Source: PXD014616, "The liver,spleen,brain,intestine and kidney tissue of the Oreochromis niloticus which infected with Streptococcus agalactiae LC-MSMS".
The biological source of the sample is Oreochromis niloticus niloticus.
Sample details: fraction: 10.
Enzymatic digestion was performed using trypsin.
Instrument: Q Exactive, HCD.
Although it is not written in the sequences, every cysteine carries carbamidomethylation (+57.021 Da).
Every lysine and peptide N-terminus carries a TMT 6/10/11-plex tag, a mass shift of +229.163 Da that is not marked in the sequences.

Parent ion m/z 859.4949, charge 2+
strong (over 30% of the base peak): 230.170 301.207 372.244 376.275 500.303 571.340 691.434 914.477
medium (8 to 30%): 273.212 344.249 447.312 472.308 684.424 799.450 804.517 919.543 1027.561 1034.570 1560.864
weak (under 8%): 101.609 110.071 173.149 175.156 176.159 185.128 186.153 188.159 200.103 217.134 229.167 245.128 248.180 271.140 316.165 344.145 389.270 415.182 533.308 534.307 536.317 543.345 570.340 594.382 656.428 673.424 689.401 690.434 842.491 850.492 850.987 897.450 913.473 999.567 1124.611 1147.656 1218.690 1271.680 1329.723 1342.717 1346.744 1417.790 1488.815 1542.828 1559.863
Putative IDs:
1. AAQAIDDIPFAK (confidence 99%)
Formula: C73[13C]8H130N16[15N]2O22 | Theoretical neutral mass: 1716.9816 Da | Matched intensity: 89% | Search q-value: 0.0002 | Observed mass: 1716.975 Da
Matched peaks: 376.275 [y1]; 447.312 [y2]; 594.382 [y3]; 691.434 [y4]; 804.517 [y5]; 919.543 [y6]; 1034.570 [y7]; 1147.656 [y8]; 1218.690 [y9]; 1346.744 [y10]; 1417.790 [y11]; 301.207 [b1]; 372.244 [b2]; 500.303 [b3]; 571.340 [b4]; 684.424 [b5]; 799.450 [b6]; 914.477 [b7]; 1027.561 [b8]; 1124.611 [b9]; 1271.680 [b10]; 1342.717 [b11]; 673.424 [y4-H2O]; 1329.723 [y10-NH3]; 897.450 [b7-NH3]; 273.212 [a1]; 344.249 [a2]; 472.308 [a3]; 543.345 [a4]; 656.428 [a5]; 999.567 [a8]; 850.492 [parent-H2O++]; 850.987 [parent-NH3++]; 185.128 [int. AI]; 200.103 [int. AQ]; 217.134 [int. PF-CO]; 245.128 [int. PF]; 271.140 [int. AQA]; 316.165 [int. PFA]; 344.145 [int. IDD]; 415.182 [int. AIDD]; 230.170 [tag ion]